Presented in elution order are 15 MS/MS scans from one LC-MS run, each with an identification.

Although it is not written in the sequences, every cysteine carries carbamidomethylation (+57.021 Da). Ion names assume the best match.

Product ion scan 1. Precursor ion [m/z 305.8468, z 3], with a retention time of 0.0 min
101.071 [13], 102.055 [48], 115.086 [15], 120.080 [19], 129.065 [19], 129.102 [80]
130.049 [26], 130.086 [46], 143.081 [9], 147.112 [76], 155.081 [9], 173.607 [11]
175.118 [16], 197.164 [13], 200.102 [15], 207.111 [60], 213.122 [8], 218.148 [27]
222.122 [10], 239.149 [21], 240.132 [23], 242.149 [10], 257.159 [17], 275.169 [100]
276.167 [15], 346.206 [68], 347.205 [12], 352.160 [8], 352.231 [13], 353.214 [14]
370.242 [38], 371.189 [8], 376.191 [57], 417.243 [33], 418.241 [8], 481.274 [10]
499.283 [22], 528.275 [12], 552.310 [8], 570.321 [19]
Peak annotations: y1 = 147.112; y2 = 218.148; y3 = 275.169; y4 = 346.206; y4++ = 173.607; y5 = 417.243; b2 = 257.159; b3 = 370.242; b4 = 499.283; b5 = 570.321; y1-H2O = 129.102; y1-NH3 = 130.086; y6-H2O = 528.275; b2-H2O = 239.149; b2-NH3 = 240.132; b2-H2O++ = 120.080; b3-H2O = 352.231; b3-NH3 = 353.214; b4-H2O = 481.274; b5-H2O = 552.310; int AA-CO = 115.086; int AG = 129.065; int AA = 143.081; int AAG = 200.102; int QL = 242.149; int QLE = 371.189; Imm-Q = 101.071; Imm-E = 102.055
Call: KQLEAAGAK
Chance of being right: 0.99
Lower-ranked matches: -

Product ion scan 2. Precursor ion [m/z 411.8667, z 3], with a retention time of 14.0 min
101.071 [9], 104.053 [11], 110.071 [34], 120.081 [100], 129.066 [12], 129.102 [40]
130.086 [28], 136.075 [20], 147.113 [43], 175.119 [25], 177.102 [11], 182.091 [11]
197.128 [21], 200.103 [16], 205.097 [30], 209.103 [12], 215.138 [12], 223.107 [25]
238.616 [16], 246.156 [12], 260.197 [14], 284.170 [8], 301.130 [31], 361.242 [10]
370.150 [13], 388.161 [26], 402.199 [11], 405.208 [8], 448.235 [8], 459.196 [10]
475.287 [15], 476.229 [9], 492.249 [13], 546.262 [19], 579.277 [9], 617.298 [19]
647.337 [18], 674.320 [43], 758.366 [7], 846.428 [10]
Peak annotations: y1 = 147.113; y2 = 260.197; y3 = 361.242; y4 = 475.287; y6 = 647.337; y8 = 846.428; y9++ = 492.249; b3 = 388.161; b4 = 459.196; y1-H2O = 129.102; y1-NH3 = 130.086; y7-NH3 = 758.366; b3-H2O = 370.150; a2 = 223.107; p++ = 617.298; Imm-Q = 101.071; Imm-H = 110.071; Imm-Y = 136.075
Call: SYHAQGDNTLK
Chance of being right: 0.99
Lower-ranked matches: -

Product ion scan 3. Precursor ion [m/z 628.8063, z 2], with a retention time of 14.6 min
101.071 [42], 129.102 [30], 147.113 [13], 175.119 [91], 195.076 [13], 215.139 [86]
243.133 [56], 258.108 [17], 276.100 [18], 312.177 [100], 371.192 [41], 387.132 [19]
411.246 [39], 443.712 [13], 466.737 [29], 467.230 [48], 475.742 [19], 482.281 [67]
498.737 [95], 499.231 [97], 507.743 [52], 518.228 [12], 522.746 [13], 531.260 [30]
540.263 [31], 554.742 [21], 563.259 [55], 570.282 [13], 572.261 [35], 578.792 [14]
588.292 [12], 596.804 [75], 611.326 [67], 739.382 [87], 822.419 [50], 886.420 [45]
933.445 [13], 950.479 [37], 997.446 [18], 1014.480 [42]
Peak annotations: y1 = 175.119; y2 = 312.177; y3 = 411.246; y4 = 482.281; y5 = 611.326; y6 = 739.382; y7 = 886.420; y7++ = 443.712; y8 = 1014.480; y8++ = 507.743; y9++ = 572.261; b2 = 243.133; b3 = 371.192; b4 = 518.228; y7-CH4SO = 822.419; y8-CH4SO = 950.479; y8-NH3 = 997.446; y8-CH4SO++ = 475.742; y8-H2O++ = 498.737; y8-NH3++ = 499.231; y9-CH4SO++ = 540.263; y9-H2O++ = 563.259; a2 = 215.139; p-CH4SO++ = 596.804; int EQ = 258.108; int QM[+15.9949] = 276.100; Imm-Q = 101.071
Call: IEQM[+15.9949]QEAVHR
Chance of being right: 0.99
Lower-ranked matches: -

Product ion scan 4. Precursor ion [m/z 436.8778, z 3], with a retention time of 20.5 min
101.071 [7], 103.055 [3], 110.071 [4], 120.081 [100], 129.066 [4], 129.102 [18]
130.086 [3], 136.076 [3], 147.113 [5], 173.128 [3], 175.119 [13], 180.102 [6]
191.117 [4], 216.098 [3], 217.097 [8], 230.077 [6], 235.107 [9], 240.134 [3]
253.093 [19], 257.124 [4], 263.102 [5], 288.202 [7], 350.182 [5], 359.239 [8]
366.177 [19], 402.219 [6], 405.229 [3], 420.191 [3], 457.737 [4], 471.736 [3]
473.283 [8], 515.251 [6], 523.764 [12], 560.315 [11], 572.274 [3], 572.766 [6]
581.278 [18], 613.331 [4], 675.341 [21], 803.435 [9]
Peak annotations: y1 = 175.119; y2 = 288.202; y3 = 359.239; y4 = 473.283; y5 = 560.315; y6 = 675.341; y7 = 803.435; y7++ = 402.219; y9++ = 523.764; y10++ = 581.278; b2 = 263.102; y8-H2O++ = 457.737; y9-NH3++ = 515.251; y10-H2O++ = 572.274; y10-NH3++ = 572.766; a2 = 235.107; int DN = 230.077; Imm-F = 120.081
Call: FDNEKDSNAIR
Chance of being right: 0.99
Lower-ranked matches: -

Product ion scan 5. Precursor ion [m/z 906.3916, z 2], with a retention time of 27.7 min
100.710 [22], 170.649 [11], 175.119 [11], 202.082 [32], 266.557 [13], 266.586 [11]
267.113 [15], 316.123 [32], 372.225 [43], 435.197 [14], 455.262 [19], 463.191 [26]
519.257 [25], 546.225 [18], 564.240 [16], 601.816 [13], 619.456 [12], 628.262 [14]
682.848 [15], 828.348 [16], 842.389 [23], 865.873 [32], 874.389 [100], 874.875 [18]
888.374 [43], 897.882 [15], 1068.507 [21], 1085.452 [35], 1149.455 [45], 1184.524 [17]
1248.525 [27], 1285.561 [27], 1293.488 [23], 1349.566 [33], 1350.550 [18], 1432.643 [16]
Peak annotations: y3 = 372.225; y4 = 519.257; y10 = 1149.455; y11 = 1248.525; y12 = 1349.566; b2 = 202.082; b3 = 316.123; b4 = 463.191; b5 = 564.240; y4-CH4SO = 455.262; y11-CH4SO = 1184.524; y13-CH4SO = 1432.643; b5-H2O = 546.225; a4 = 435.197; p-CH4SO++ = 874.389; p-NH3++ = 897.882
Call: SNNFTVSSM[+15.9949]HGDM[+15.9949]PQK
Chance of being right: 0.90
Lower-ranked matches: -

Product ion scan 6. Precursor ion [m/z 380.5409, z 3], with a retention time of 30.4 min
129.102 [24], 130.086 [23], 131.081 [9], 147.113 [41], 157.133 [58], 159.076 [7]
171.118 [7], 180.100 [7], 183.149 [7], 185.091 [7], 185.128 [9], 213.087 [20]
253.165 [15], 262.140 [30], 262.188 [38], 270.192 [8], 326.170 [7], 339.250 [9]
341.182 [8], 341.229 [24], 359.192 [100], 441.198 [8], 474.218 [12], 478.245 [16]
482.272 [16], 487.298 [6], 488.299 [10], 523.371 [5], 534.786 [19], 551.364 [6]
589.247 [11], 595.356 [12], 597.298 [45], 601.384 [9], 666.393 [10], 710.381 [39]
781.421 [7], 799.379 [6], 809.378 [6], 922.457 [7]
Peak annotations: y1 = 147.113; y2 = 262.140; y3 = 359.192; y3++ = 180.100; y4 = 474.218; y5 = 589.247; y7 = 799.379; y8++ = 478.245; y9++ = 534.786; b2 = 185.128; b3 = 341.229; b3++ = 171.118; b5 = 551.364; b6 = 666.393; b7 = 781.421; y1-H2O = 129.102; y1-NH3 = 130.086; y3-H2O = 341.182; a2 = 157.133; a5 = 523.371; int DP-CO = 185.091; int DP = 213.087; int LR = 270.192; int PLD = 326.170; int PLDD = 441.198; int RPLD = 482.272
Call: ALRPLDDPDK
Chance of being right: 0.99
Lower-ranked matches: -

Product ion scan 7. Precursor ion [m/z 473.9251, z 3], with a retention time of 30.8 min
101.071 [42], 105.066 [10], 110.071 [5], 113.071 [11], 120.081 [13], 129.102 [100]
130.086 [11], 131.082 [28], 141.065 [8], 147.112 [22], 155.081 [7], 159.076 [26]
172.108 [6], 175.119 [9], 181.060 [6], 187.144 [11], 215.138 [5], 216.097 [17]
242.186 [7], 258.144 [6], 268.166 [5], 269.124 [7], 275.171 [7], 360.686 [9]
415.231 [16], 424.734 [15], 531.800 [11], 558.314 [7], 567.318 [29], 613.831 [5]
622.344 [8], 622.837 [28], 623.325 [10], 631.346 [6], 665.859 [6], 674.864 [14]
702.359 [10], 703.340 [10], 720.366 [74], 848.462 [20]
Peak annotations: y1 = 147.112; y2 = 275.171; y6 = 720.366; y6++ = 360.686; y7 = 848.462; y7++ = 424.734; y9++ = 531.800; y10++ = 567.318; y11++ = 631.346; y12++ = 674.864; b2 = 159.076; y1-H2O = 129.102; y1-NH3 = 130.086; y2-NH3 = 258.144; y6-H2O = 702.359; y6-NH3 = 703.340; y10-H2O++ = 558.314; y11-H2O++ = 622.344; y11-NH3++ = 622.837; y12-H2O++ = 665.859; b2-H2O = 141.065; b3-H2O = 269.124; a2 = 131.082; int TI-CO = 187.144; int TI = 215.138; int SQ = 216.097; int IK = 242.186; Imm-Q = 101.071; Imm-F = 120.081
Call: ASQATIKPSNFQK
Chance of being right: 0.99
Lower-ranked matches: -

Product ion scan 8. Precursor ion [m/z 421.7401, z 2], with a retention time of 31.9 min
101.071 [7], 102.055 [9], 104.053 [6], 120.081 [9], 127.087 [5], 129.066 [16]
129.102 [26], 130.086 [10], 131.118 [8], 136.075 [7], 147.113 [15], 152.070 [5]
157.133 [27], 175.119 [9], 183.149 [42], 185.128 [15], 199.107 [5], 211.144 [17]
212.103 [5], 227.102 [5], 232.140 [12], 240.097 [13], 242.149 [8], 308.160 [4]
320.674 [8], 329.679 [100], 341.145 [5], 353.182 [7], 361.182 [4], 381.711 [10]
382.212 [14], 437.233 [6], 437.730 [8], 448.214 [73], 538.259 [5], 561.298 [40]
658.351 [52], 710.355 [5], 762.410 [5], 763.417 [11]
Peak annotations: y1 = 175.119; y2 = 232.140; y3 = 361.182; y4 = 448.214; y5 = 561.298; y6 = 658.351; y6++ = 329.679; b2 = 185.128; y6-H2O++ = 320.674; a2 = 157.133; int PL-CO = 183.149; int PL = 211.144; Imm-E = 102.055
Call: LAPLSEGR
Chance of being right: 0.99
Lower-ranked matches: -

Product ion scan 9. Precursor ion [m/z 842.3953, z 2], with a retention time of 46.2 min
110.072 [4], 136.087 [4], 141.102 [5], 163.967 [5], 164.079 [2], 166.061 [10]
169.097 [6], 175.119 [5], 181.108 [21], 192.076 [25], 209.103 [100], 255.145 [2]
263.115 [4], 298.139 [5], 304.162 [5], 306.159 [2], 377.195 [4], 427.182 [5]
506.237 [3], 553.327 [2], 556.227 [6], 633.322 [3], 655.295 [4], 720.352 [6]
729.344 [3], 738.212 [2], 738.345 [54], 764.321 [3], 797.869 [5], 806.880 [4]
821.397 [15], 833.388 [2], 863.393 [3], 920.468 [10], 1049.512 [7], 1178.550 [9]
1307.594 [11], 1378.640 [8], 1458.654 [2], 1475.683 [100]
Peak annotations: y1 = 175.119; y2 = 304.162; y5 = 633.322; y6 = 720.352; y7 = 821.397; y8 = 920.468; y9 = 1049.512; y10 = 1178.550; y11 = 1307.594; y12 = 1378.640; y13 = 1475.683; y13++ = 738.345; y14++ = 806.880; b2 = 209.103; b3 = 306.159; b4 = 377.195; b5 = 506.237; b7 = 764.321; b8 = 863.393; y13-NH3 = 1458.654; y13-H2O++ = 729.344; y14-H2O++ = 797.869; a2 = 181.108; p-H2O++ = 833.388; int PA-CO = 141.102; int PA = 169.097; int PAE = 298.139; int PAEE = 427.182; int PAEEE = 556.227; int PAEEEV = 655.295; Imm-H = 110.072
Call: AHPAEEEVTSSLEER
Chance of being right: 0.99
Lower-ranked matches: -

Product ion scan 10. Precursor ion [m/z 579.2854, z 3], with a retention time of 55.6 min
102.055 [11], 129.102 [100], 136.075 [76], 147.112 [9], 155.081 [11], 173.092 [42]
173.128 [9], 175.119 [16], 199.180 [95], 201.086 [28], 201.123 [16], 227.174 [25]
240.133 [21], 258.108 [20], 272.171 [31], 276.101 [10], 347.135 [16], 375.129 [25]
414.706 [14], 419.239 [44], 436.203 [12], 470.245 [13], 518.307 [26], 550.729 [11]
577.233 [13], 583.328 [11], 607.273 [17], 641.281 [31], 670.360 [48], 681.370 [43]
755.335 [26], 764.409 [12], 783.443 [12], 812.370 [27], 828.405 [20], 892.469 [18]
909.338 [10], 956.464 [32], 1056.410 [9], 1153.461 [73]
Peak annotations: y1 = 147.112; y4 = 436.203; y9 = 909.338; y10 = 1056.410; y11 = 1153.461; y11++ = 577.233; y12++ = 641.281; y14++ = 755.335; b2 = 227.174; y1-H2O = 129.102; a2 = 199.180; Imm-E = 102.055
Call: LIVEKPFGDDADSSDK
Chance of being right: 0.90
Lower-ranked matches: -
Apparently also in the isolation window: AEGAM[+15.9949]YVFPR (2+), giving y1 = 175.119; b2 = 201.086; b3 = 258.108; y2 = 272.171; y3 = 419.239; y4 = 518.307; y5 = 681.370; y6 = 828.405; y8 = 956.464

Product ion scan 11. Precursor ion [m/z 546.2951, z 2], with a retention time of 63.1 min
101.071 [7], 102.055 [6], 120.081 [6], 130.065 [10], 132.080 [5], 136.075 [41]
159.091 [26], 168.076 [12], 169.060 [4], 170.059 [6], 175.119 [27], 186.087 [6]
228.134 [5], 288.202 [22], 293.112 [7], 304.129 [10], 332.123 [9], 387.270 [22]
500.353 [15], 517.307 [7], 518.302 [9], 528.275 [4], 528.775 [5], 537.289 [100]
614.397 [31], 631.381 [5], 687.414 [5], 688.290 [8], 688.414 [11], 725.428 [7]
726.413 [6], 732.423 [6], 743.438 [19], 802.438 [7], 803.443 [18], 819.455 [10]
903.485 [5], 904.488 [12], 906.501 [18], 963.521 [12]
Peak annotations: y1 = 175.119; y2 = 288.202; y3 = 387.270; y4 = 500.353; y5 = 614.397; y6 = 743.438; y7 = 906.501; y8 = 963.521; b2 = 186.087; y6-H2O = 725.428; y6-NH3 = 726.413; b2-H2O = 168.076; b2-NH3 = 169.060; b3-NH3 = 332.123; b6-NH3 = 688.290; a1 = 101.071; p-H2O++ = 537.289; int NL = 228.134; int YE = 293.112; Imm-E = 102.055; Imm-Y = 136.075
Call: QGYENLVLR
Chance of being right: 0.99
Lower-ranked matches: -

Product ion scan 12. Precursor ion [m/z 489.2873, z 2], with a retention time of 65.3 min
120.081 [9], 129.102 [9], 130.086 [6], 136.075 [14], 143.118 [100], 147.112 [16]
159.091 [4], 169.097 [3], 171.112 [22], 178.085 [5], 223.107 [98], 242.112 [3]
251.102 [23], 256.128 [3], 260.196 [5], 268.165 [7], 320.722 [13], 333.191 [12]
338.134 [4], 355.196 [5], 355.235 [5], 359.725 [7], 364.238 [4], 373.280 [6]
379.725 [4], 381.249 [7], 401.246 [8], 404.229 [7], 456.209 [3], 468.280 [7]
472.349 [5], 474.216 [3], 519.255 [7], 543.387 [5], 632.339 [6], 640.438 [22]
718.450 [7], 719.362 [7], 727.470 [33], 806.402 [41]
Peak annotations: y1 = 147.112; y2 = 260.196; y3 = 373.280; y4 = 472.349; y5 = 543.387; y6 = 640.438; y6++ = 320.722; y7 = 727.470; y7++ = 364.238; b2 = 251.102; b3 = 338.134; y1-H2O = 129.102; y1-NH3 = 130.086; y7-H2O++ = 355.235; a2 = 223.107; int PA = 169.097; int SPA = 256.128; int PAV = 268.165; int SPAV = 355.196; int PAVL = 381.249; Imm-Y = 136.075
Call: SYSPAVLLK
Chance of being right: 0.99
Lower-ranked matches: -
Apparently also in the isolation window: GISSLDAWK (2+), giving b2 = 171.112; y2 = 333.191; y3 = 404.229; y4 = 519.255; y5 = 632.339; y7 = 806.402

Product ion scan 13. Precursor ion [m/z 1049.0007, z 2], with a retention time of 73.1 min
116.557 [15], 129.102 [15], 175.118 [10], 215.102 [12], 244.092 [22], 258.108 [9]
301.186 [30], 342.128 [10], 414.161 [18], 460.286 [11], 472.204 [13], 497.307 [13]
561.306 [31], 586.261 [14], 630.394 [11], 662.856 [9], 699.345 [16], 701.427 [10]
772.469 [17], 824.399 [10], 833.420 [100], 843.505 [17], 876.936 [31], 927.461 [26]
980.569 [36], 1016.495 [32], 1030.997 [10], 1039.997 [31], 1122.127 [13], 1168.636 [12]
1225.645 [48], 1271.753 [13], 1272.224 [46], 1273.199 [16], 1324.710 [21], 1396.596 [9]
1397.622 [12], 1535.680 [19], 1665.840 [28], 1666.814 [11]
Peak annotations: y1 = 175.118; y4 = 460.286; y6 = 630.394; y7 = 701.427; y8 = 772.469; y9 = 843.505; y10 = 980.569; y12 = 1168.636; y13 = 1225.645; y14 = 1324.710; y14++ = 662.856; y17 = 1665.840; y17++ = 833.420; y18++ = 876.936; y19++ = 927.461; b2 = 244.092; b14 = 1396.596; b4-H2O = 414.161; p-H2O++ = 1039.997; int DV = 215.102; int PED = 342.128
Call: NETSPEDVGGMHAAAGILTAR
Chance of being right: 0.99
Lower-ranked matches: -

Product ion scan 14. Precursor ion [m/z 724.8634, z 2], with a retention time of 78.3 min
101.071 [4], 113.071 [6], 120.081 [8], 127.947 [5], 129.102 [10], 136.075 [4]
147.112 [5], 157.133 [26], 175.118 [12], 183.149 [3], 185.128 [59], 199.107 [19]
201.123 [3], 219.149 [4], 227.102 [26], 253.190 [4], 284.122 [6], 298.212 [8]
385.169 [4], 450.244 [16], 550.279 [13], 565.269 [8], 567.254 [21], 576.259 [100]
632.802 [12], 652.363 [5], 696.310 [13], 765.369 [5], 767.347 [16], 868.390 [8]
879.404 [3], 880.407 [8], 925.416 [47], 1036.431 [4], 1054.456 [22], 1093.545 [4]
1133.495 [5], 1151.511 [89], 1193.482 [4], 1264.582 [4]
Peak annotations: y1 = 175.118; y3 = 450.244; y4 = 565.269; y5 = 696.310; y6 = 767.347; y7 = 868.390; y8 = 925.416; y9 = 1054.456; y10 = 1151.511; y10++ = 576.259; y11++ = 632.802; b2 = 185.128; b3 = 298.212; y10-H2O = 1133.495; y10-H2O++ = 567.254; a2 = 157.133; int PE-CO = 199.107; int PE = 227.102; int PEG = 284.122; int PEGT = 385.169; Imm-Q = 101.071; Imm-F = 120.081
Call: ALLPEGTAMDFQR
Chance of being right: 0.99
Lower-ranked matches: -

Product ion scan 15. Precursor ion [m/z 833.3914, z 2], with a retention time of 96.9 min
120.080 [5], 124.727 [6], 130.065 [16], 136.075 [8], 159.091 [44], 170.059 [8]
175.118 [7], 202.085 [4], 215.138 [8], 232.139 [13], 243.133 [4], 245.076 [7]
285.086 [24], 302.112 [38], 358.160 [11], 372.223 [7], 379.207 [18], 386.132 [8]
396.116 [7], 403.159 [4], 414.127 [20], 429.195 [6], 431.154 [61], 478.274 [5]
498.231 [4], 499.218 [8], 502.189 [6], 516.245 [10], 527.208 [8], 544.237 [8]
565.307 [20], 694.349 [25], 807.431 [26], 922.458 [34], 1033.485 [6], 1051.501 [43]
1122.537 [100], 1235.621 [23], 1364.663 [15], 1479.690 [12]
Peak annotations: y1 = 175.118; y2 = 232.139; y3 = 379.207; y4 = 478.274; y5 = 565.307; y6 = 694.349; y7 = 807.431; y8 = 922.458; y9 = 1051.501; y10 = 1122.537; y11 = 1235.621; y12 = 1364.663; y13 = 1479.690; b2 = 302.112; b3 = 431.154; b4 = 544.237; y9-H2O = 1033.485; a3 = 403.159; a4 = 516.245; int EI-CO = 215.138; int EI = 243.133; int DE = 245.076; int DEI = 358.160; int DEIA = 429.195; Imm-F = 120.080; Imm-W = 159.091
Call: WDEIAEDIESVFGR
Chance of being right: 0.99
Lower-ranked matches: -

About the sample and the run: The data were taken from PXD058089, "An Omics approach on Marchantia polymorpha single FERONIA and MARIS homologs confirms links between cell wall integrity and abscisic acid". The sample was sourced from Marchantia polymorpha. Sample conditions: run type: fraction series; material: thallus with rhizoids; pooled conditions: Tak-1, Tak-2, Mpfer-1, Mpmri-1; extract: strong cation exchange fractionation; fraction: SCX fraction 7. Digested with trypsin. Acquisition details: instrument Q Exactive Plus, fragmentation HCD.